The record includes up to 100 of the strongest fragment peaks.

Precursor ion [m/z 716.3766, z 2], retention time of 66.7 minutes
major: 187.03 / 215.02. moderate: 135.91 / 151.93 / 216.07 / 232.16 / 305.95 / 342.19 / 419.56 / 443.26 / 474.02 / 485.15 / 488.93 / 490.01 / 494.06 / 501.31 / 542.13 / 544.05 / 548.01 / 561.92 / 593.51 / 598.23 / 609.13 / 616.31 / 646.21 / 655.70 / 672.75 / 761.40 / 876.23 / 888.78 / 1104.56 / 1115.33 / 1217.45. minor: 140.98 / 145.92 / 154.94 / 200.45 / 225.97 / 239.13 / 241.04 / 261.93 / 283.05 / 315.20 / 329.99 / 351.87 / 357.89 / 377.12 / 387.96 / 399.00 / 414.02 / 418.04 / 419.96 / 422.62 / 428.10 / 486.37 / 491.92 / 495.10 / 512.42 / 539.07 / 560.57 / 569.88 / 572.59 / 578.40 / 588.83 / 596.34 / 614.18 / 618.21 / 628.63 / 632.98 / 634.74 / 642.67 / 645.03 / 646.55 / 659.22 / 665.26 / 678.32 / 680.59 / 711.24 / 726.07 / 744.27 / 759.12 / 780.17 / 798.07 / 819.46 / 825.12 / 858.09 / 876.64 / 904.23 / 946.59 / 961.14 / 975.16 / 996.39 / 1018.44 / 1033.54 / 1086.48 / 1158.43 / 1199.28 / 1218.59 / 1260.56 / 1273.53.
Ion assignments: y2 +GR = 232.16, y7 = 761.40, y10 +DLD = 1104.56, y11 +I = 1217.45, y11^2 = 609.13, b2 +TL = 215.02, b4 +ID = 443.26, y3-H2O = 342.19, y10-H2O = 1086.48, a2 = 187.03, y11 M+1 = 1218.59
Suggested sequence: TLIDLDGTENKGR
Certainty: secure
Modifications: none; Elemental formula: C59H102N18O23; Calculated mass: 1430.7365 Da; Precursor error: +1.5 ppm; Share of listed intensity explained: 25%; Bond coverage: 5 of 12; From protein: Enolase (eno, Q0KCE2); Position in protein: 93-105; Precursor neutral mass: 1430.739 Da

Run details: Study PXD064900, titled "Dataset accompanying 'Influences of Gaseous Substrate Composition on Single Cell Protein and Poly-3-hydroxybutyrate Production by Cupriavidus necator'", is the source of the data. Sampled organism(s): Cupriavidus necator H16. Experimental condition: strain: H16 (ATCC 17699); material: cell pellet; medium: defined minimal medium DSM 55 modified. Cleavage enzyme: trypsin. Recorded on Orbitrap Fusion Lumos. Fragments were measured at unit resolution, so match them within 0.5 m/z.